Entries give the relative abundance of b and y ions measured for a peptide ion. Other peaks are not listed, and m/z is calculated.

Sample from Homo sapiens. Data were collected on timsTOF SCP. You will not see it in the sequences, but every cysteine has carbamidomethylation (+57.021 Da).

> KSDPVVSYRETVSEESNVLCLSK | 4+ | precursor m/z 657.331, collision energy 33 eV
<peaks>
347.229|87 = y3
428.214|61 = b4
527.282|75 = b5
620.344|26 = y5
631.822|100 = b11 2+
719.412|89 = y6
789.394|64 = b14 2+
833.455|72 = y7
853.915|71 = b15 2+
897.431|53 = b16 2+
</peaks>

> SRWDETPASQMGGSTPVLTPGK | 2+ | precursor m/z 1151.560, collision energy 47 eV
<peaks>
301.187|32 = y3
402.235|66 = y4
515.319|90 = y5
674.289|61 = b5
711.440|100 = y7
1030.459|73 = b9
</peaks>

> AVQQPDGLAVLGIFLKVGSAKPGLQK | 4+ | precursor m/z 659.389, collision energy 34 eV
<peaks>
299.171|60 = b3
427.230|95 = b4
542.330|76 = y5
613.385|82 = y12 2+
670.425|46 = y6
686.919|90 = y13 2+
771.972|99 = y15 2+
828.514|100 = y16 2+
885.515|89 = y9
</peaks>

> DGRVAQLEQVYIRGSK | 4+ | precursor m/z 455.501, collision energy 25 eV
<peaks>
314.164|85 = b6 2+
329.157|82 = b3
411.745|47 = y7 2+
428.225|62 = b4
447.267|60 = y4
475.775|50 = y8 2+
499.257|73 = b9 2+
499.262|61 = b5
540.296|61 = y9 2+
560.352|55 = y5
596.838|100 = y10 2+
627.321|54 = b6
723.415|63 = y6
740.405|46 = b7
822.483|44 = y7
</peaks>

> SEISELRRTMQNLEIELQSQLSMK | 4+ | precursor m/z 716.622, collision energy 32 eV
<peaks>
365.185|51 = y3
411.213|60 = y7 2+
478.269|51 = y4
606.328|25 = y5
666.340|6 = b11 2+
693.360|48 = y6
723.362|100 = b12 2+
821.419|52 = y7
844.425|70 = b14 2+
900.967|54 = b15 2+
934.503|54 = y8
965.489|35 = b16 2+
1022.031|61 = b17 2+
1063.545|49 = y9
</peaks>

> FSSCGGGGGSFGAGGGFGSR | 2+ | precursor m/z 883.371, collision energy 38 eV
<peaks>
235.108|55 = b2
262.151|38 = y2
319.172|58 = y3
322.140|22 = b3
466.241|26 = y4
482.170|26 = b4
523.262|42 = y5
539.192|33 = b5
580.284|37 = y6
596.213|69 = b6
637.305|100 = y7
653.235|24 = b7
708.342|45 = y8
710.256|64 = b8
765.364|44 = y9
767.278|34 = b9
854.310|15 = b10
912.432|40 = y10
999.464|33 = y11
1001.378|70 = b11
1056.486|58 = y12
1058.400|32 = b12
1113.507|30 = y13
1129.437|26 = b13
1170.529|38 = y14
1227.550|47 = y15
1243.480|31 = b15
1284.572|31 = y16
1300.501|33 = b16
1444.602|31 = y17
</peaks>

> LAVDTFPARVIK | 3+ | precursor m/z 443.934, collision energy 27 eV
<peaks>
399.224|65 = b4
515.366|72 = y4
523.803|100 = y9 2+
573.338|96 = y10 2+
586.404|86 = y5
683.456|98 = y6
830.525|47 = y7
931.572|65 = y8
</peaks>

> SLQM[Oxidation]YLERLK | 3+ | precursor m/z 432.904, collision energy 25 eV
<peaks>
329.182|50 = b3
476.217|39 = b4
484.765|99 = y7 2+
545.341|62 = y4
548.795|79 = y8 2+
575.800|100 = b9 2+
639.281|46 = b5
658.425|60 = y5
821.488|36 = y6
</peaks>

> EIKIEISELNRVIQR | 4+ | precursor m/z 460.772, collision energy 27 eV
<peaks>
243.134|35 = b2
303.178|26 = y2
371.229|32 = b3
416.262|26 = y3
449.783|60 = y7 2+
484.313|14 = b4
514.304|28 = y8 2+
515.330|39 = y4
557.820|100 = y9 2+
613.356|23 = b5
614.362|49 = y10 2+
678.883|26 = y11 2+
726.440|44 = b6
735.425|54 = y12 2+
769.451|26 = b13 2+
785.474|15 = y6
799.473|20 = y13 2+
</peaks>

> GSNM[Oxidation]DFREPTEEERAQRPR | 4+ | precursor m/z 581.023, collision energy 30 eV
<peaks>
272.172|38 = y2
392.238|31 = y6 2+
406.139|34 = b4
428.273|30 = y3
456.760|9 = y7 2+
477.193|51 = b8 2+
521.281|45 = y8 2+
525.719|70 = b9 2+
585.802|50 = y9 2+
636.326|69 = y10 2+
684.853|100 = y11 2+
749.374|60 = y12 2+
824.336|29 = b7
953.378|31 = b8
</peaks>

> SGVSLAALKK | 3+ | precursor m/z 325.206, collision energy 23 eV
<peaks>
275.208|50 = y2
331.161|46 = b4
388.292|60 = y3
459.329|61 = y4
530.366|100 = y5
643.450|44 = y6
730.482|66 = y7
</peaks>